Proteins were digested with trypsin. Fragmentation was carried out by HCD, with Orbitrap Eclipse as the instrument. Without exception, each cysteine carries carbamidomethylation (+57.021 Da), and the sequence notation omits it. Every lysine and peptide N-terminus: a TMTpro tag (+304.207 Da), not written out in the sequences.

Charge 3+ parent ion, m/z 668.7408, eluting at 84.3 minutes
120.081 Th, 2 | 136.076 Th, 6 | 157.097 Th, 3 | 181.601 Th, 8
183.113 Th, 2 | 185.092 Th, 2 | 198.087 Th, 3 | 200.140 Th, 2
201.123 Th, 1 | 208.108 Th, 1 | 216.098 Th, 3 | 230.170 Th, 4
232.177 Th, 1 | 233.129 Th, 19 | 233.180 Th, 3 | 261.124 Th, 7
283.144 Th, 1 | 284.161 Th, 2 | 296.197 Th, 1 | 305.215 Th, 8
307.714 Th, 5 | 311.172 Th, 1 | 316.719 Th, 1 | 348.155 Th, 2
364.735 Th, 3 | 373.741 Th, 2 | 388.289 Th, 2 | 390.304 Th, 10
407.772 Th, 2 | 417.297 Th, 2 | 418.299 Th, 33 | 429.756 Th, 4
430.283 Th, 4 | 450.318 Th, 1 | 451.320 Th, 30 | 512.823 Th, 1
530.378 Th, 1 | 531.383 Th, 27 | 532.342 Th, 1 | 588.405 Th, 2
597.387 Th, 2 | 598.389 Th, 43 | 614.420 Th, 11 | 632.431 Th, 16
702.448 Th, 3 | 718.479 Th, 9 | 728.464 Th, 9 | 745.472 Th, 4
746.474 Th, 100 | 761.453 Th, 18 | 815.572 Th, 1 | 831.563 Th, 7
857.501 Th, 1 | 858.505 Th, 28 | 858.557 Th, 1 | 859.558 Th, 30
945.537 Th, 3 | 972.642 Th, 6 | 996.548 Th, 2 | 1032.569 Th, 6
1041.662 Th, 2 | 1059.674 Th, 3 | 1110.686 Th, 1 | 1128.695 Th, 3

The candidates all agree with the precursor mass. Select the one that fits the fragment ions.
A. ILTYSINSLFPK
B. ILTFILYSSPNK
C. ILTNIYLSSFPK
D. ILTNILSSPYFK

D: ILTNILSSPYFK. Ion types: b and y; matched: 4 for A, 4 for B, 6 for C and 14 for D.

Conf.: 0.99
Fragment ions: 451.32: y1; 598.39: y2; 761.45: y3; 858.51: y4; 429.76: y4 2+; 945.54: y5; 1032.57: y6; 418.30: b1; 531.38: b2; 632.43: b3; 746.47: b4; 859.56: b5; 972.64: b6; 1059.67: b7; 614.42: b3-H2O; 728.46: b4-H2O; 1041.66: b7-H2O; 1128.70: b8-H2O; 390.30: a1; 718.48: a4; 831.56: a5; 157.10: int(SP-CO); 183.11: int(LS-H2O); 185.09: int(SP); 198.09: int(TN-H2O); 201.12: int(LS); 216.10: int(TN); 233.13: int(PY-CO); 261.12: int(PY); 348.16: int(SPY); 120.08: immonium F; 136.08: immonium Y; 305.22: whole tag